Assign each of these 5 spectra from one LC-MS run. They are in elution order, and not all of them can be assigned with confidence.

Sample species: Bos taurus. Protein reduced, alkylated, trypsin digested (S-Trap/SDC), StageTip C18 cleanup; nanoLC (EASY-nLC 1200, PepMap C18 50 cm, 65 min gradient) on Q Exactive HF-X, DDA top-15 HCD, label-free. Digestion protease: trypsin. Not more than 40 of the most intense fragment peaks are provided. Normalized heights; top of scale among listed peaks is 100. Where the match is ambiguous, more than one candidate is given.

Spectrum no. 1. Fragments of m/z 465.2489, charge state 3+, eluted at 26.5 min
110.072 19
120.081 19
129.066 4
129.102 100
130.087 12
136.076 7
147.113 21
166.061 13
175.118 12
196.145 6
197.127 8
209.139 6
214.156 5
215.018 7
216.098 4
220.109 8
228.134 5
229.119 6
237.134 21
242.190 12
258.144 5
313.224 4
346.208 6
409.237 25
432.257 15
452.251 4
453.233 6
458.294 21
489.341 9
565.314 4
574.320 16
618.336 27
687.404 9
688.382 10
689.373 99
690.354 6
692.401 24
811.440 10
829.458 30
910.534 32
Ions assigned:
  147.11 y1 +K
  489.34 y4 +TIK
  216.10 b2 +TN
  129.10 y1-H2O
  130.09 y1-NH3
  120.08 imm(F)
Putative peptide: TNAENEFVTIKK (0.75)
Measured neutral mass: 1392.725 Da

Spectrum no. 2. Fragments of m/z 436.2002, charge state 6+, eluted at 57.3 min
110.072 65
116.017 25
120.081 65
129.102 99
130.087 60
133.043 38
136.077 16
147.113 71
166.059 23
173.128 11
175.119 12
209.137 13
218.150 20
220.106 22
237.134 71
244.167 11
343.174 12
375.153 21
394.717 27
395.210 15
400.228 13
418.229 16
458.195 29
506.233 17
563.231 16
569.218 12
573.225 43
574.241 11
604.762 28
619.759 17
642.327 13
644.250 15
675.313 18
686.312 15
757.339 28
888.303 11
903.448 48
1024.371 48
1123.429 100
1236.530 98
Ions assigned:
  147.11 y1 +K
  218.15 y2 +A
  394.72 y7++
  903.45 y8 +D
  237.13 b2 +VH
  1123.43 b9
  375.15 b9+++
  1236.53 b10 +L
  675.31 b11++ +L
  129.10 y1-H2O
  130.09 y1-NH3
  209.14 a2
  343.17 internal-DRA
  110.07 imm(H)
  133.04 imm(C(cam))
Putative peptide: VHKEC(+57.02)C(+57.02)HGDLLEC(+57.02)ADDRADLAK (0.90)
Formula: C105H170N34O38S3
Calculated monoisotopic mass: 2611.1577 Da
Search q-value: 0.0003
Measured neutral mass: 2611.158 Da

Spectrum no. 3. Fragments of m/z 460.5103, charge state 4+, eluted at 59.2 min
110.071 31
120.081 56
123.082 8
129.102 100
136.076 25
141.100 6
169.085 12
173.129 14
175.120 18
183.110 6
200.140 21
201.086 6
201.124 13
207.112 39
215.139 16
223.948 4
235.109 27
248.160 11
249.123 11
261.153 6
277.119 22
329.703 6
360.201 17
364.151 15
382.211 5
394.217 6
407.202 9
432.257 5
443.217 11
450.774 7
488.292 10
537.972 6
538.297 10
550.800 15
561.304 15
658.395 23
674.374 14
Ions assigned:
  175.12 y1 +R
  360.20 y3 +GQ
  488.29 y4 +K
  658.40 y6 +GL
  329.70 y6++
  394.22 y7++ +E
  450.77 y8++ +I
  550.80 y10++ +AE
  537.97 y14+++
  200.14 a2
Putative peptide: NINRLQAEIEGLKGQR (0.99)
Formula: C77H135N27O25
Calculated monoisotopic mass: 1838.0122 Da
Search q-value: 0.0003
Measured neutral mass: 1838.012 Da

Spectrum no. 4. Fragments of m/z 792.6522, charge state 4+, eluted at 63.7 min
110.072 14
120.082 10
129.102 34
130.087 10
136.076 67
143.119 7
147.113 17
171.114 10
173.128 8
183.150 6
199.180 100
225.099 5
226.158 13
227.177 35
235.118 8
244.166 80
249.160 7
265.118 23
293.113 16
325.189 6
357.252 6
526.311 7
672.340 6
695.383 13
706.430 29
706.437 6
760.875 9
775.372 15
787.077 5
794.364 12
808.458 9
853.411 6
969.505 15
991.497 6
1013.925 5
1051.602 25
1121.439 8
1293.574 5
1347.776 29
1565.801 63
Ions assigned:
  147.11 y1 +K
  244.17 y2 +P
  357.25 y3 +I
  526.31 y9++
  1347.78 y12 +PQA
  227.18 b2 +II
  129.10 y1-H2O
  130.09 y1-NH3
  199.18 a2
  265.12 internal-YE-CO
  293.11 internal-YE
  695.38 internal-PTHFLV
  110.07 imm(H)
  120.08 imm(F)
  136.08 imm(Y)
Putative peptide: IIYEDDQC(+57.02)LAFHDISPQAPTHFLVIPK (0.60)
Measured neutral mass: 3166.580 Da

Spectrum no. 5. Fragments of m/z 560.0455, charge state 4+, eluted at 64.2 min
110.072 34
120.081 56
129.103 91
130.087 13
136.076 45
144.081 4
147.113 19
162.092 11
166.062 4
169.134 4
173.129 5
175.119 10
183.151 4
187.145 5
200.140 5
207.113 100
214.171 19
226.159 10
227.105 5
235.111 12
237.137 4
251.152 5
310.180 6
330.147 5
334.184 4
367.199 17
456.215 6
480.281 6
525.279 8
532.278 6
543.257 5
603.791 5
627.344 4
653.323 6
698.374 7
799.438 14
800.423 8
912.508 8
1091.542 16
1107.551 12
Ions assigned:
  147.11 y1 +K
  310.18 y2 +Y
  367.20 y3 +G
  480.28 y4 +L
  627.34 y5 +F
  698.37 y6 +A
  799.44 y7 +T
  912.51 y8 +L
  235.11 b2 +SF
  129.10 y1-H2O
  130.09 y1-NH3
  207.11 a2
  237.14 internal-VH
  251.15 internal-HL
  110.07 imm(H)
  120.08 imm(F)
  136.08 imm(Y)
Putative peptide: SFPKDDSSKPVHLTAFLGYK (0.90)
Formula: C104H157N25O30
Calculated monoisotopic mass: 2236.1528 Da
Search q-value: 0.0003
Measured neutral mass: 2236.153 Da